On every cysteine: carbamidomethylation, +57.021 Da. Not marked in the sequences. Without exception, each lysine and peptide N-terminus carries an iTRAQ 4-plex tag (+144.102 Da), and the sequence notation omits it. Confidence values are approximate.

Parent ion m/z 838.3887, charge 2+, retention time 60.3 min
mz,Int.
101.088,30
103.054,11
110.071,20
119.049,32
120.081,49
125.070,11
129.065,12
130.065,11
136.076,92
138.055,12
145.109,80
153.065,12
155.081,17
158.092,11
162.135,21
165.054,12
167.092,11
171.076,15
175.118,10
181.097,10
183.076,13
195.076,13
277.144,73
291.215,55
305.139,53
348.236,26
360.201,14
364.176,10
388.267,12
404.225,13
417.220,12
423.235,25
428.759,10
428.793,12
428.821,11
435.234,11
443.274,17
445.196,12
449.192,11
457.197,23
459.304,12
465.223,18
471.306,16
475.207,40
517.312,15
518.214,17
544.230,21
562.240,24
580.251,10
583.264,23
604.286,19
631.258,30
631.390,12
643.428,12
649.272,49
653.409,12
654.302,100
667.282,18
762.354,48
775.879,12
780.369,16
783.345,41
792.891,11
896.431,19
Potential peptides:
1. CSTSSLLEACTFR [very likely, 90%]
Molecular formula: C66[13C]3H114N19[15N]O24S2
Explained intensity: 48%
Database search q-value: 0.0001
Protein: Serotransferrin (TF, P02787)
Protein positions: 684-696
Protein's organism: Homo sapiens
Neutral mass: 1674.763 Da
Fragment annotation: immonium F 120.081, whole tag 145.109, y(1)-NH3 158.092, y(1) 175.118, a(1) 277.144, b(1) 305.139, a(2) 364.176, y(3) 423.235, a(3) 465.223, b(3)-H2O 475.207, b(4)-H2O 562.240, b(4) 580.251, y(4) 583.264, b(5)-H2O 649.272, y(5) 654.302, b(5) 667.282, b(6)-H2O 762.354, b(6) 780.369, y(6) 783.345, y(7) 896.431

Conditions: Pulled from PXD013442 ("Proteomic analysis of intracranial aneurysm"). Organism: Homo sapiens. Conditions of this sample: material: brain vessel tissue; groups in itraq mix: control and three intracranial aneurysm subgroups (pooled). Enzyme: trypsin. How were the spectra acquired? On LTQ Orbitrap, using HCD.